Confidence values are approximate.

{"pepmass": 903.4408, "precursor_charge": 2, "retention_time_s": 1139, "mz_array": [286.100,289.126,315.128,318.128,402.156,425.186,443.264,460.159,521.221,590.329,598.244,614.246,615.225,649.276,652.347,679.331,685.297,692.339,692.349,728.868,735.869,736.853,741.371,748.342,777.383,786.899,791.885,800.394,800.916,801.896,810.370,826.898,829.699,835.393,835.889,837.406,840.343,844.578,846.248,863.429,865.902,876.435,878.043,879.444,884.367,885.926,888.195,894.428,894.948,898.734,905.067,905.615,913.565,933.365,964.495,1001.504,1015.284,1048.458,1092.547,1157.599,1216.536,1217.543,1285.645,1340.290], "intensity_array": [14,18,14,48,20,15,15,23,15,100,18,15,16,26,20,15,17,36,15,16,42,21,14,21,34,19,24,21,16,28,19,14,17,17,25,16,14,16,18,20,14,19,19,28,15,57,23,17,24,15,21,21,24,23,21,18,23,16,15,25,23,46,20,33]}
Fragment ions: 521.221 y5; 649.276 y6; 748.342 y7; 1048.458 y10; 1216.536 y12; 443.264 b5; 590.329 b6; 1001.504 b10; 1157.599 b12; 1285.645 b13; 735.869 b15^2+; 800.394 b16^2+; 318.128 y3-H2O; 791.885 b16-NH3^2+; 835.393 b17-NH3^2+; 894.428 parent-H2O^2+; 315.128 int AEN; 835.889 b17-NH3^2+ isotope
Leading candidate: KGSVAFPAENGVQNAEST
Assignment confidence: 99%
Alternative assignments: n/a
Chemical formula: C76H120N22O29 | Explained intensity: 33% | Cleavages seen: 9 of 17 | Precursor neutral mass: 1804.867 Da | Order not shown by the fragments: K1-A5, P7-A8, E9-N10, N14-A15, S17-T18

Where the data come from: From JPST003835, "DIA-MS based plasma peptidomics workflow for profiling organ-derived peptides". The biological source of the sample is Mus musculus. Recorded for this sample: material: cerebellum; extract: endogenous peptide extract. No protease was used to prepare these peptides. Data were collected on timsTOF HT.